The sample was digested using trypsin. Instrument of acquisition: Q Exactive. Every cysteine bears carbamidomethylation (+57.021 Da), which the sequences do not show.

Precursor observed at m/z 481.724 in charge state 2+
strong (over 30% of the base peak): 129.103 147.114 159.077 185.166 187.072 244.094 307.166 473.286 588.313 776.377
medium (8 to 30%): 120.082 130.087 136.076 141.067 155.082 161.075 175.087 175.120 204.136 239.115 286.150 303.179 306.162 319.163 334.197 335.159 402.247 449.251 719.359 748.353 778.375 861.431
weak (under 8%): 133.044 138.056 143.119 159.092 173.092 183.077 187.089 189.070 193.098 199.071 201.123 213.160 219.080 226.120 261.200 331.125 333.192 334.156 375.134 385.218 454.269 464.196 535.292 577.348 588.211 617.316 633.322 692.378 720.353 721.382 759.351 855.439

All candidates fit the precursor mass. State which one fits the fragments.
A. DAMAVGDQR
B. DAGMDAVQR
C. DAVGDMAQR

Answer: B
b and y ions that find a matching peak: 4 for A, 10 for B and 4 for C.

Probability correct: 99%
Ion assignments:
  776.377 y7
  588.313 y5
  159.077 a2
  473.286 y4
  187.072 b2
  244.094 b3
  719.359 y6
  175.120 y1
  303.179 y2
  402.247 y3
  286.150 y2-NH3
  161.075 internal GM-CO
  375.134 b4
  189.070 internal GM
  759.351 y7-NH3
  385.218 y3-NH3